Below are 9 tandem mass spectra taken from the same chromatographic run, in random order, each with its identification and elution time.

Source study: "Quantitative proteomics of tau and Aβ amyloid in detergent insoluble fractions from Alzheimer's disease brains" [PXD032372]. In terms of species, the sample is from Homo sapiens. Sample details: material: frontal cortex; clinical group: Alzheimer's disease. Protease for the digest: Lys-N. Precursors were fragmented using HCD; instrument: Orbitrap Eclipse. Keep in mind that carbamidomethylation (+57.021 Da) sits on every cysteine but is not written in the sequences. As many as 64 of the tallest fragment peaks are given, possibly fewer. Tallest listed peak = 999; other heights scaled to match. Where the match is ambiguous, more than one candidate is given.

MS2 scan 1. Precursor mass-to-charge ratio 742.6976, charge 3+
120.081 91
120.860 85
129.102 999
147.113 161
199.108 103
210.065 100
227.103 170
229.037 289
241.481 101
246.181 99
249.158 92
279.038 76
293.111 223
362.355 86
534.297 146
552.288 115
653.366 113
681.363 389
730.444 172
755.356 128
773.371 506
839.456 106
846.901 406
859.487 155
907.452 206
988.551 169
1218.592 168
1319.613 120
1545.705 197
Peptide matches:
1. KIYEFPETDDEEENKLVK (confidence 99%)
Explained peaks:
imm. F 120.081
y1-H2O 129.102
y1 147.113
internal PE-CO 199.108
internal PE 227.103
y2 246.181
internal YE 293.111
b4 534.297
y9++ 552.288
a5 653.366
b5 681.363
y6 730.444
y13++ 773.371
y14++ 846.901
y7 859.487
b7 907.452
y8 988.551
y10 1218.592
y11 1319.613
y13 1545.705
RT (min): 56.3

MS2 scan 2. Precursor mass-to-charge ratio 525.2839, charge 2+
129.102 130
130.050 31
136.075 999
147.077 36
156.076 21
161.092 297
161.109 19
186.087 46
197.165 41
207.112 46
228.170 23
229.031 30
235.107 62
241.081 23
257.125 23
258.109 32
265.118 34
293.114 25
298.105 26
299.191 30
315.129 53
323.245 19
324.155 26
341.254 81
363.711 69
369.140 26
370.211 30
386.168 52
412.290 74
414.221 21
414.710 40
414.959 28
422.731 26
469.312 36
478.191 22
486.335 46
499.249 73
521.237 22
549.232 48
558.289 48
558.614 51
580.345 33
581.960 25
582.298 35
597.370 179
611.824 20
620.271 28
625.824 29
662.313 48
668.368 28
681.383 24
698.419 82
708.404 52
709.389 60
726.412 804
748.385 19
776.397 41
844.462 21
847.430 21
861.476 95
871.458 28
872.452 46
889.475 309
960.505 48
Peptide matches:
1. KVLAGQEYAA (confidence 99%)
Explained peaks:
imm. Y 136.075
y2 161.092
internal GQ 186.087
internal YA-CO 207.112
b2 228.170
internal YA 235.107
internal AGQ 257.125
internal QE 258.109
internal EY-CO 265.118
internal EY 293.114
b6++ 299.191
internal GQE 315.129
b3-H2O 323.245
y3 324.155
b3 341.254
b7++ 363.711
internal AGQE 386.168
b4 412.290
b5 469.312
internal GQEY 478.191
b6-NH3 580.345
b6 597.370
y6-H2O 620.271
a7 698.419
b7-H2O 708.404
b7-NH3 709.389
b7 726.412
a8 861.476
b8-H2O 871.458
b8-NH3 872.452
b8 889.475
b9 960.505
RT (min): 33.9

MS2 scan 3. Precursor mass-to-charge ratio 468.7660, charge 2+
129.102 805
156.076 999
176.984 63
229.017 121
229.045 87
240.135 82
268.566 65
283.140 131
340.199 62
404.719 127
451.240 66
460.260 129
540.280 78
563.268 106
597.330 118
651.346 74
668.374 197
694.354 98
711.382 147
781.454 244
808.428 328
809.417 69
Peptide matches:
1. KPNASVALH (confidence 99%)
Explained peaks:
y1 156.076
internal PNA 283.140
b3 340.199
y8++ 404.719
precursor-NH3++ 460.260
internal PNASVA 540.280
b6 597.330
b7-NH3 651.346
b7 668.374
y7-NH3 694.354
y7 711.382
b8 781.454
y8 808.428
RT (min): 21.8

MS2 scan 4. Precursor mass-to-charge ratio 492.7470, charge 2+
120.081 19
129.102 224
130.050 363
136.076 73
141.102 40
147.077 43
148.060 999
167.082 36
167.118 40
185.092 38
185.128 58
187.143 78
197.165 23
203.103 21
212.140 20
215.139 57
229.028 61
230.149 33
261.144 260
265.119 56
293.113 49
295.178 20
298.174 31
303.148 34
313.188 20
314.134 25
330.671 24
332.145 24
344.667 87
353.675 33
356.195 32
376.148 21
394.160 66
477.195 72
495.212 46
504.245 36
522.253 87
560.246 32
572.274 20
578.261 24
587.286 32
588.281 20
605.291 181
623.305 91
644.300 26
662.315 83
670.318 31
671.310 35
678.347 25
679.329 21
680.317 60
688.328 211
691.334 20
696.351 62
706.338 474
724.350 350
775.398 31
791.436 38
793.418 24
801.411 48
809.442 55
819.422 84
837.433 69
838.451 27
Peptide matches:
1. KTYETTLE (confidence 99%)
Explained peaks:
y1-H2O 130.050
imm. Y 136.076
y1 148.060
internal TT-H2O 185.092
internal TL-CO 187.143
internal TT 203.103
b2-H2O 212.140
internal TL 215.139
b2 230.149
y2 261.144
internal TY 265.119
internal YE 293.113
b5-H2O++ 303.148
internal ETT-H2O 314.134
internal ETT 332.145
b6-H2O++ 353.675
internal TYE-H2O 376.148
internal TYE 394.160
b4-H2O 504.245
b4 522.253
b5-H2O 605.291
b5 623.305
a6 696.351
b6-H2O 706.338
b6 724.350
a7 809.442
b7-H2O 819.422
b7 837.433
RT (min): 30.6

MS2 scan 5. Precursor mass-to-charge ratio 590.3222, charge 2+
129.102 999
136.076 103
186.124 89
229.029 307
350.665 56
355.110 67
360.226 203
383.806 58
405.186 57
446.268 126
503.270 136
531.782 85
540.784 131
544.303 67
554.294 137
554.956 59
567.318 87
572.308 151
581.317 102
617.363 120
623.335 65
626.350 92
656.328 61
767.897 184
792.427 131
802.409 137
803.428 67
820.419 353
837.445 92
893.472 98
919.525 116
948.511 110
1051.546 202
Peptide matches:
1. KGTFESGLKGGV (confidence 99%)
Explained peaks:
b2 186.124
y4 360.226
b10++ 503.270
b11++ 531.782
precursor-H2O++ 581.317
y7 617.363
a8 792.427
b8-H2O 802.409
b8 820.419
y9 893.472
b9 948.511
y11 1051.546
RT (min): 34.3

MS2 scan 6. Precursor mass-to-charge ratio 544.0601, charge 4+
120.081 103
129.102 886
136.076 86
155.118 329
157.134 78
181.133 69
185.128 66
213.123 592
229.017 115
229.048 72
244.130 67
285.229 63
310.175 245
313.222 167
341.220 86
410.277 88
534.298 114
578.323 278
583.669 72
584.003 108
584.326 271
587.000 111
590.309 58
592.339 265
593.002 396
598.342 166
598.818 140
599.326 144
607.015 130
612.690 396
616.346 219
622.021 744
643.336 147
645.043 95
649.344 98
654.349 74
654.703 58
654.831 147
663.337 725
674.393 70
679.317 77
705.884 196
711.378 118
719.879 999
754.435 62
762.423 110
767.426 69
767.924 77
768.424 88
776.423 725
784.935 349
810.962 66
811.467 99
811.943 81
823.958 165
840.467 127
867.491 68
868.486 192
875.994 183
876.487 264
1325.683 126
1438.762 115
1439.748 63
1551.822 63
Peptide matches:
1. KDIIRQPSEEEIIKLAPPP (confidence 99%)
Explained peaks:
internal LA-CO 157.134
internal LA 185.128
y2 213.123
b2 244.130
y3 310.175
internal KLA 313.222
internal KLAP 410.277
b9++ 534.298
b10-NH3++ 590.309
b15+++ 598.342
b10++ 598.818
b16+++ 622.021
b11-NH3++ 654.831
b11++ 663.337
b12-NH3++ 711.378
b12++ 719.879
b13-H2O++ 767.426
b13-H2O++ 13C 767.924
b13-H2O++ 13C2 768.424
b13++ 776.423
b14++ 840.467
b11 1325.683
b12 1438.762
b13 1551.822
RT (min): 72.6

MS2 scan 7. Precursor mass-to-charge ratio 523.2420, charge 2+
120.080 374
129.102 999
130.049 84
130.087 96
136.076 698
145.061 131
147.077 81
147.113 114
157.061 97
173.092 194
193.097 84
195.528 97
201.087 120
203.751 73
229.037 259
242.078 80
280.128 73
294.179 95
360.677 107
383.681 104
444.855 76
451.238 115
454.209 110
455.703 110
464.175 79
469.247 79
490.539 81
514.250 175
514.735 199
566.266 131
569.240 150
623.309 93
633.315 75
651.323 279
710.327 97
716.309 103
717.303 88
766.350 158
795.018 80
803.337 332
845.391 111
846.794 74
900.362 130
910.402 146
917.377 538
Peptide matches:
1. KNSFDCFK (confidence 99%)
Explained peaks:
imm. F 120.080
y1-H2O 129.102
y1-NH3 130.087
y1 147.113
y2 294.179
y3 454.209
internal NSFD 464.175
precursor-NH3++ 514.735
y4 569.240
y5 716.309
y6 803.337
y7-NH3 900.362
y7 917.377
RT (min): 29.0

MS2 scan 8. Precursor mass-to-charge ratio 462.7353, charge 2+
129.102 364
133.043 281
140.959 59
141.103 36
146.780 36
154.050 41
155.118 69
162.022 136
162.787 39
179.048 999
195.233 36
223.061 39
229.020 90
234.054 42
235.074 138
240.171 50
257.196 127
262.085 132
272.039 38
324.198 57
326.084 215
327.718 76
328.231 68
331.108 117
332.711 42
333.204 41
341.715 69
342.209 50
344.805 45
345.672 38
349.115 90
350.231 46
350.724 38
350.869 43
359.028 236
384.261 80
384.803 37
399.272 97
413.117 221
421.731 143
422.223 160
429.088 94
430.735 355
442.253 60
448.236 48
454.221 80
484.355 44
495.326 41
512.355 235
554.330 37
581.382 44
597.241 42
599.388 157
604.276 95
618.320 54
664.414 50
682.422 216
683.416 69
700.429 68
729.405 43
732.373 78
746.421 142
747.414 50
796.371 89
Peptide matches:
1. KKAALSM[Oxidation]C (confidence 99%)
Explained peaks:
imm. C(cam) 133.043
y1 179.048
b2-NH3 240.171
b2 257.196
y2-CH4SO 262.085
y2 326.084
b3 328.231
y3-CH4SO 349.115
internal KAAL 384.261
b4 399.272
y3 413.117
precursor-CH4SO++ 430.735
precursor-NH3++ 454.221
b5-NH3 495.326
b5 512.355
b6-H2O 581.382
y5 597.241
b6 599.388
y6-CH4SO 604.276
b7-CH4SO 682.422
b7-NH3 729.405
y7-CH4SO 732.373
b7 746.421
y7 796.371
RT (min): 16.8

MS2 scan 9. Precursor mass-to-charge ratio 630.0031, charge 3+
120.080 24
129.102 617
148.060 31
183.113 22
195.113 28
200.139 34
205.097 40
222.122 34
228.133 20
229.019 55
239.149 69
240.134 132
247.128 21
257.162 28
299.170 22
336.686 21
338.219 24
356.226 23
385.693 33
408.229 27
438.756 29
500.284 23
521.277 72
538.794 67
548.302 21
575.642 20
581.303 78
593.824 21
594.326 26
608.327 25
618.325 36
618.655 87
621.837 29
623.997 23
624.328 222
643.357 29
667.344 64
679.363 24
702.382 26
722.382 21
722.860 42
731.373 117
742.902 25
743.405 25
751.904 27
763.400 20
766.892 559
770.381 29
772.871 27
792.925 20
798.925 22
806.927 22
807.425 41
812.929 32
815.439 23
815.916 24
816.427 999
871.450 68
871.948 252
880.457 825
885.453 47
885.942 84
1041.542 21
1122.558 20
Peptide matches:
1. KQVAQQEAERARFVVE (confidence 99%)
Explained peaks:
b2-H2O++ 120.080
y1 148.060
internal QV-CO 200.139
internal QV 228.133
b2-H2O 239.149
b2-NH3 240.134
y2 247.128
b2 257.162
internal QVA 299.170
b3-H2O 338.219
b3 356.226
y7++ 438.756
y9++ 538.794
precursor-H2O+++ 623.997
precursor-NH3+++ 624.328
y11++ 667.344
y12-NH3++ 722.860
y12++ 731.373
b13-NH3++ 763.400
y13++ 766.892
y14-H2O++ 807.425
b14-NH3++ 812.929
y14++ 816.427
y15-H2O++ 871.450
y15-NH3++ 871.948
y15++ 880.457
RT (min): 37.9